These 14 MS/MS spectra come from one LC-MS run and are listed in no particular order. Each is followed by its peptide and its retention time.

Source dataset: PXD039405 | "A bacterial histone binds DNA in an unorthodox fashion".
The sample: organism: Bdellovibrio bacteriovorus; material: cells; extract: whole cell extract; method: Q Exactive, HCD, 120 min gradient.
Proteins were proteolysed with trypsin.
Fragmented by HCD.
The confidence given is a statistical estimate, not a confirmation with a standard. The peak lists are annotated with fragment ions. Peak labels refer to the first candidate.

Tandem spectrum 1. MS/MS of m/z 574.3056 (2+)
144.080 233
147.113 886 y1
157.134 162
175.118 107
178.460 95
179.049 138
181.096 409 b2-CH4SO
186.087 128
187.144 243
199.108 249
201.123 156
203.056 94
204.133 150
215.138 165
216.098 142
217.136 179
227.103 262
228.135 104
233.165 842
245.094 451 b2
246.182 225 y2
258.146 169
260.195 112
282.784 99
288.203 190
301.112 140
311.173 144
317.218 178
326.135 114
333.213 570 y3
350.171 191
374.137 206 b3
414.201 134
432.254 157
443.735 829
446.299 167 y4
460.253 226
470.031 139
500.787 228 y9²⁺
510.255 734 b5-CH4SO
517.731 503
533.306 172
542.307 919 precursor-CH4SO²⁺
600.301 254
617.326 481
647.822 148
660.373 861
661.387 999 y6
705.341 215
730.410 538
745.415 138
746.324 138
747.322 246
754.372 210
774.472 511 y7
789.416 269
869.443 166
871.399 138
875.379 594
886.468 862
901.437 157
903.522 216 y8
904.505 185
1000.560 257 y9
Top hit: M[+15.9949]PELSQISVK (99%)
RT (min): 75.0

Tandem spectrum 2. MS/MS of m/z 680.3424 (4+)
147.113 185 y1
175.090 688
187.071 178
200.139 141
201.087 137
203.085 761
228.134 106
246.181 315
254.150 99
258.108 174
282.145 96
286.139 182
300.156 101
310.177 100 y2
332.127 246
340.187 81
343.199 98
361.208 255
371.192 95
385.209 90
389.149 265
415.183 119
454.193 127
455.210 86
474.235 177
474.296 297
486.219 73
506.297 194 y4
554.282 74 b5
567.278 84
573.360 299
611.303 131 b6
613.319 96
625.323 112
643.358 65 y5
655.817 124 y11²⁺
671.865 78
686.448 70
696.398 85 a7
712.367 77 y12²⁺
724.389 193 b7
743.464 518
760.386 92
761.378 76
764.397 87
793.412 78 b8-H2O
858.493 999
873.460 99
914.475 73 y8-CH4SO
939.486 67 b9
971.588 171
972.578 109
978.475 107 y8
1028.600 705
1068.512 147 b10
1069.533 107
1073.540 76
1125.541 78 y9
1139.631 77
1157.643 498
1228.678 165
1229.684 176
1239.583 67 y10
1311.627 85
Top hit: VPLEDGISQEINLANFSTM[+15.9949]HPVYK (99%)
Likely also present: MAEGIDGLVLDVK [z=2] - b2 203.09, y2 246.18, b3 332.13, y3 361.21, b4 389.15, y4 474.30, y5 573.36, y6 686.45, y7 743.46, y8 858.49, y10 1028.60, y11 1157.64, y12 1228.68
RT (min): 123.1

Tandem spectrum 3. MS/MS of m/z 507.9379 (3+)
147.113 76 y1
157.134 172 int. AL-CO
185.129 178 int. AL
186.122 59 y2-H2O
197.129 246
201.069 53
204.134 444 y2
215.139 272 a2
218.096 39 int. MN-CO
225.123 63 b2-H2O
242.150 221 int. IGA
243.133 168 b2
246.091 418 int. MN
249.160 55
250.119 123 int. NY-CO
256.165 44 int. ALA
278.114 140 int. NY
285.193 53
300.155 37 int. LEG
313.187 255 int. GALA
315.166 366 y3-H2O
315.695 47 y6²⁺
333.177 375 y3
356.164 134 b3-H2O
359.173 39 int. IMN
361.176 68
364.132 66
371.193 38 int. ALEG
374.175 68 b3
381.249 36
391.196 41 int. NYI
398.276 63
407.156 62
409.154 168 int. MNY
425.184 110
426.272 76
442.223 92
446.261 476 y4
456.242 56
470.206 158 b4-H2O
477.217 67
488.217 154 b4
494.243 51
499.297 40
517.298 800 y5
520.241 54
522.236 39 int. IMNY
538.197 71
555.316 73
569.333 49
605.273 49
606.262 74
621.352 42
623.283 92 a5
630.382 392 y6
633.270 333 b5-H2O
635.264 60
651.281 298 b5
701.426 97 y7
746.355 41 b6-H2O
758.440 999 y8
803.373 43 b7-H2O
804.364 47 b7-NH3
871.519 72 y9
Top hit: EIMNYIGALALEGK (99%)
RT (min): 128.5

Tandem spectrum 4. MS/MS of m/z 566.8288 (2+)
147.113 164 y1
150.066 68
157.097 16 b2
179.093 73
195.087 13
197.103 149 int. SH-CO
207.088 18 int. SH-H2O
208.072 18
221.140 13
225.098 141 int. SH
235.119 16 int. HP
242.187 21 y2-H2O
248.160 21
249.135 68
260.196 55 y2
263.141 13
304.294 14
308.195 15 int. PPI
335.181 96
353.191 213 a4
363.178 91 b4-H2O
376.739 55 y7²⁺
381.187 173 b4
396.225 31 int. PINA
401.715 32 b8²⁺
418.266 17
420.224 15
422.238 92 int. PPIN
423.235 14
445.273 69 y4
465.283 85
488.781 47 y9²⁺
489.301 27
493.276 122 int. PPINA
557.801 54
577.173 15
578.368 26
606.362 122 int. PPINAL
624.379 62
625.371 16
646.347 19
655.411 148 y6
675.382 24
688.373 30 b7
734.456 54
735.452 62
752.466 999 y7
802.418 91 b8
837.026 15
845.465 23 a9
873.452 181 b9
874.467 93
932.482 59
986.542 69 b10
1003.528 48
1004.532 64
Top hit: GVSHPPINALK (99%)
Likely also present: KAEQWATGLK [z=2] - y4 418.27, y5 489.30, y6 675.38, y8 932.48
RT (min): 52.9

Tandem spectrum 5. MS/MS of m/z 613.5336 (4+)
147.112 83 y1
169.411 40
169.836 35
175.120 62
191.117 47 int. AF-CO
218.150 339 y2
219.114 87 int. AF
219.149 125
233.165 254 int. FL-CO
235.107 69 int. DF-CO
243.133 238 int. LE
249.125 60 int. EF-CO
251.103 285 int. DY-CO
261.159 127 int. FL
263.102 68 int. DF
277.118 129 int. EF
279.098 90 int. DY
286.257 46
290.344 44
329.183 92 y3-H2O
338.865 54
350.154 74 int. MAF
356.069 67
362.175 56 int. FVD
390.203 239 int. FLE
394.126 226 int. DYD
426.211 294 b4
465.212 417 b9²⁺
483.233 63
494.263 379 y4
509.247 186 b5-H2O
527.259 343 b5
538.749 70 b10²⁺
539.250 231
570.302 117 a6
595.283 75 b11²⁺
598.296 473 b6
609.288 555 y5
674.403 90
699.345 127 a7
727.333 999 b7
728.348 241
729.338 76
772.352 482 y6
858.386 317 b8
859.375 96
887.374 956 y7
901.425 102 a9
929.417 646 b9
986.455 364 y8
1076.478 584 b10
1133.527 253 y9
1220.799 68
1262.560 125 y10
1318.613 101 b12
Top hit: RPGDTAEMAFLEFVDYDFEAK (99%)
RT (min): 137.0

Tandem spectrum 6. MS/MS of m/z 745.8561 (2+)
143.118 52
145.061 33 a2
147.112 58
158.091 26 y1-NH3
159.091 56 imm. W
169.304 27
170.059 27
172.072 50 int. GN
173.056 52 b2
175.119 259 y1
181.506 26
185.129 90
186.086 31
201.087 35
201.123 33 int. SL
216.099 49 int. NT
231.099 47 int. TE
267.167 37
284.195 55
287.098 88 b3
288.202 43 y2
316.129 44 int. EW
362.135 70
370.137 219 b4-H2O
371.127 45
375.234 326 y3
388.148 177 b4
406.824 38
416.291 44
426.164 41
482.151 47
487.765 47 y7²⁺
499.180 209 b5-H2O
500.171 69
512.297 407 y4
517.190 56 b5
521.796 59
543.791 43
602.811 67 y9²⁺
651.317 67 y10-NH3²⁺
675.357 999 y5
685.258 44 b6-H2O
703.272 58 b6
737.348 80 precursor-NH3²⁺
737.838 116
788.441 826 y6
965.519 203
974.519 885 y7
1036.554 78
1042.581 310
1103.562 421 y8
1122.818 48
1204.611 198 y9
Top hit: DGNTEWIYHSLR (99%)
RT (min): 96.2

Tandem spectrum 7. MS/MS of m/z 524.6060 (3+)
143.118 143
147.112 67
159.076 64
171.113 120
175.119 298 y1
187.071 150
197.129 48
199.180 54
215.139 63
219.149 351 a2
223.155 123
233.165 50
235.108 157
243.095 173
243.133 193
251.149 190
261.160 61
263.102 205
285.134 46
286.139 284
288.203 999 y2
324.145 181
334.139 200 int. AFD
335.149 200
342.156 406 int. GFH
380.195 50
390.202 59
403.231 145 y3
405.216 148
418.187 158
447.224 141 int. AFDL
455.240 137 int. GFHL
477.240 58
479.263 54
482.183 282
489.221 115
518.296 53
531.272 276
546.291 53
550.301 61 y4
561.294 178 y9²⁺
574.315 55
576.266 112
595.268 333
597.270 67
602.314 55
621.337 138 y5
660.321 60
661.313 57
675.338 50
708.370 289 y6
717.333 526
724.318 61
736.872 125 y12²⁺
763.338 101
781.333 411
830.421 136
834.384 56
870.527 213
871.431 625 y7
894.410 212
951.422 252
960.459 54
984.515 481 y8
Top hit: VFGFHLYSAFDLR (99%)
Likely also present: VADFLELGELM[+15.9949]C[+57.0215]R [z=3] - b2 171.11, b3 286.14, y2 335.15, y3 482.18, b5 546.29, y4 595.27, b6 675.34, y5 724.32, y6 781.33
RT (min): 126.6

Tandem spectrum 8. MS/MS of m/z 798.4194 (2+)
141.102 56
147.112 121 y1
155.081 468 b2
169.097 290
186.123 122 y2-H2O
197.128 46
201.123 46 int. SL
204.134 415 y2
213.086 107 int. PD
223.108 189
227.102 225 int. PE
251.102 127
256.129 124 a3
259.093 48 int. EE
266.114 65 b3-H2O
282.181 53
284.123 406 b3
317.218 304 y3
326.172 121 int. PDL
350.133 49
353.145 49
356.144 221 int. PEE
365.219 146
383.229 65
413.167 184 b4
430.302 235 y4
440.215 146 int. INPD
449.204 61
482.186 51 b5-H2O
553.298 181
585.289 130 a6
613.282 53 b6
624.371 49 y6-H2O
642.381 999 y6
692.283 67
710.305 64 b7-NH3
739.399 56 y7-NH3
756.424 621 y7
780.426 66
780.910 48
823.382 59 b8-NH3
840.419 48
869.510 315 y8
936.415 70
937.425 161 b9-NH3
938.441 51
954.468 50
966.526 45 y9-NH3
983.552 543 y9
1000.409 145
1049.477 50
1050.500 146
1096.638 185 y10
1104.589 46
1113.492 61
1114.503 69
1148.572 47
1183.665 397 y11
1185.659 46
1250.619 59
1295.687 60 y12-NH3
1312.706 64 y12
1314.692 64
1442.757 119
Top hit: GPEESLNINPDLLGK (99%)
RT (min): 117.3

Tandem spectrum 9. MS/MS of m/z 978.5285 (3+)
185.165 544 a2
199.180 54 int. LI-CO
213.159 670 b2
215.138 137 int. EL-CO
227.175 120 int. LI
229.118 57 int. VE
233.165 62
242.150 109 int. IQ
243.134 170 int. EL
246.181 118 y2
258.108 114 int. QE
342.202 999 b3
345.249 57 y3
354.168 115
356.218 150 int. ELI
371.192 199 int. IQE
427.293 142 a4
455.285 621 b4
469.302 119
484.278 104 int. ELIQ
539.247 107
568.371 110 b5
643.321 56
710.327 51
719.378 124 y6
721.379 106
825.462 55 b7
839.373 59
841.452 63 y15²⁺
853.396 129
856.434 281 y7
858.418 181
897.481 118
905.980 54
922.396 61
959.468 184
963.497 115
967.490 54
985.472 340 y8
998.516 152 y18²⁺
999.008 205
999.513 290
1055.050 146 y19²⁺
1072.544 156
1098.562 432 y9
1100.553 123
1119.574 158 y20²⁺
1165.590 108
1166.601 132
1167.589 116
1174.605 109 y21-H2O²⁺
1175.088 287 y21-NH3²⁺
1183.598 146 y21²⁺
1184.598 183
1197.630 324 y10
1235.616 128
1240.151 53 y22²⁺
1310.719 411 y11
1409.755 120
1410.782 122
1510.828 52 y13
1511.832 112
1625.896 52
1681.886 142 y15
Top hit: LVELIQELADQGNTVLVIEHNMEVVK (99%)
RT (min): 138.3

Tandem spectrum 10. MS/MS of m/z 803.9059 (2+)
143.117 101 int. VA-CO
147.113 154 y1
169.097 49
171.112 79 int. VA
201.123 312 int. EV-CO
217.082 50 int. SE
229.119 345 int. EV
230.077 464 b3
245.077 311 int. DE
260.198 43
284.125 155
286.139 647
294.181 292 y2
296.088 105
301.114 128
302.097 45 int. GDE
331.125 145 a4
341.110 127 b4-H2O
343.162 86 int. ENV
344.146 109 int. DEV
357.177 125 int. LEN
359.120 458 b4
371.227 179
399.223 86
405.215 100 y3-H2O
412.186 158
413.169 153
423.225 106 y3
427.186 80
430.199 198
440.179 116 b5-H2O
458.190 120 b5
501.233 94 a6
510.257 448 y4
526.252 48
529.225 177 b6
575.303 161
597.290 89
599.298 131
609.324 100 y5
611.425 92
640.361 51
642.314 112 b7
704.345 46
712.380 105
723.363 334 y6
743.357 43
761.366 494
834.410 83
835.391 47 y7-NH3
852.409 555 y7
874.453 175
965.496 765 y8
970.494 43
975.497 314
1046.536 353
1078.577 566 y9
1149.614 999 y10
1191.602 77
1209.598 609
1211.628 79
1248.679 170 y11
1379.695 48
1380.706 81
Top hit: GGDEVALLENVSEFK (99%)
RT (min): 125.3

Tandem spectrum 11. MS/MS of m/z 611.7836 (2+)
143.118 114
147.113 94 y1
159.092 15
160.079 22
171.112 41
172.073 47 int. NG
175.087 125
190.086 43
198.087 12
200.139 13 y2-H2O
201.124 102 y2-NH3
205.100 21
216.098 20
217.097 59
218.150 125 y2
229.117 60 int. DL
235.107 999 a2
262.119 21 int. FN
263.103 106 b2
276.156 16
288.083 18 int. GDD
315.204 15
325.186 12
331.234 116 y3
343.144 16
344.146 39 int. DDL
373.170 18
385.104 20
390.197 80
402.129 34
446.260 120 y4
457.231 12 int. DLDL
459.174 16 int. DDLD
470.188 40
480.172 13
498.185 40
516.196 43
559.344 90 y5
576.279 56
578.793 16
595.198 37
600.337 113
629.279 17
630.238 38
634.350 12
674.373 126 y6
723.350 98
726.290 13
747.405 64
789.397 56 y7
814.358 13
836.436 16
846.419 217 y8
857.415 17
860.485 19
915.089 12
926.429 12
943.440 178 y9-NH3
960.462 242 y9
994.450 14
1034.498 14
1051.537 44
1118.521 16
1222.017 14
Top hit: DFNGDDLDLAK (99%)
RT (min): 102.1

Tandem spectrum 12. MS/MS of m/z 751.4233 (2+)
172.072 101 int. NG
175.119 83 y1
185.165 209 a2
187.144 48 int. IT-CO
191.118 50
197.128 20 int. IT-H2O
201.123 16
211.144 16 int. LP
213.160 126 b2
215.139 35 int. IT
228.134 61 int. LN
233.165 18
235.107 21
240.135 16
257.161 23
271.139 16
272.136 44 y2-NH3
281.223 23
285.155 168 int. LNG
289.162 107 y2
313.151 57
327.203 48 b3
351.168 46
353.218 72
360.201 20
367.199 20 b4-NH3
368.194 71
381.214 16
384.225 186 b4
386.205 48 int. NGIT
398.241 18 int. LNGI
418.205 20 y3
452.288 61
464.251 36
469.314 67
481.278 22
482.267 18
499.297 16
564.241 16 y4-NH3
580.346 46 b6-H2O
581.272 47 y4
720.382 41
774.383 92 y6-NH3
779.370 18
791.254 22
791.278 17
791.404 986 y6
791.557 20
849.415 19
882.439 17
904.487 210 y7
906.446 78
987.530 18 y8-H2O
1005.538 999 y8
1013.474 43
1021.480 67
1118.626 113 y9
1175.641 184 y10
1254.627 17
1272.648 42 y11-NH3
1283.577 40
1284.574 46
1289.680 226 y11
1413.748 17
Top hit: VLNGITLPIYENR (99%)
RT (min): 121.6

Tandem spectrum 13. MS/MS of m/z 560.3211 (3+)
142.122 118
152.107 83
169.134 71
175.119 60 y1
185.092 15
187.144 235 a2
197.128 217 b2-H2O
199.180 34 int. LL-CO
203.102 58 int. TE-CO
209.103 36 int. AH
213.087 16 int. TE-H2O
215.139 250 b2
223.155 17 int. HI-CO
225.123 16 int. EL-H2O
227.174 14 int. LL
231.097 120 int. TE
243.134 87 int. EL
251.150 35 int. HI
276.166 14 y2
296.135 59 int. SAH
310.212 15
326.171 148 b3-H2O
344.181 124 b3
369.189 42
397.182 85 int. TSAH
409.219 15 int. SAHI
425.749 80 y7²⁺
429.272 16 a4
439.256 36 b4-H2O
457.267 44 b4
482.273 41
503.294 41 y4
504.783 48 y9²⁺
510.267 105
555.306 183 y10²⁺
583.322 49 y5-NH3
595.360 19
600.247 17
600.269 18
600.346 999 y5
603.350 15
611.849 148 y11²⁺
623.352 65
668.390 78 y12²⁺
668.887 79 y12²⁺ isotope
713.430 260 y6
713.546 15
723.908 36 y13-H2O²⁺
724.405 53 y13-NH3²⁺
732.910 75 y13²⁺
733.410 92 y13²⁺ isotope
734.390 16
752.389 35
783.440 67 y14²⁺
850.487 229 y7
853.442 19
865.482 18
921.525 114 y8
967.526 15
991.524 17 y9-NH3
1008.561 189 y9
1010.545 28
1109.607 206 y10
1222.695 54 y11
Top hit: LTELLTSAHIPNLTR (99%)
RT (min): 107.9

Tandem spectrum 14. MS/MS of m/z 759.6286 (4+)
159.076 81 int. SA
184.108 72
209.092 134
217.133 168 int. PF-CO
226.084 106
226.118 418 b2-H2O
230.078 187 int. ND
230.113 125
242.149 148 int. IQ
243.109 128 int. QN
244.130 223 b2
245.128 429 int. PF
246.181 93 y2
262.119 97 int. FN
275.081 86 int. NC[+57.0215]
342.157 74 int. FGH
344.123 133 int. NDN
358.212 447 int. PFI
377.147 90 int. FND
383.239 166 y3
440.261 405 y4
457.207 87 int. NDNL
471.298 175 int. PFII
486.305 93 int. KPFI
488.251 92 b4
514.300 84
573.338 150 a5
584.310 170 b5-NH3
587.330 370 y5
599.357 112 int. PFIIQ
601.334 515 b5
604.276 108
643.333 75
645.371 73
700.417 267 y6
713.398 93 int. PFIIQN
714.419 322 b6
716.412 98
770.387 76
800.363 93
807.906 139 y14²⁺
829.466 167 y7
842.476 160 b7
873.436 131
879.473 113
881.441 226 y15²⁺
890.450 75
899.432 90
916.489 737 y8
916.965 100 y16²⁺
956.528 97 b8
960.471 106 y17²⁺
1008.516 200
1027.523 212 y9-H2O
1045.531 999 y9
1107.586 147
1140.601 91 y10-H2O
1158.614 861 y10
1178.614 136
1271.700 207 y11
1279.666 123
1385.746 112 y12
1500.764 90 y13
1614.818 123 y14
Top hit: DKPFIIQNC[+57.0215]SAFNDNLLESELFGHVK (99%)
RT (min): 127.8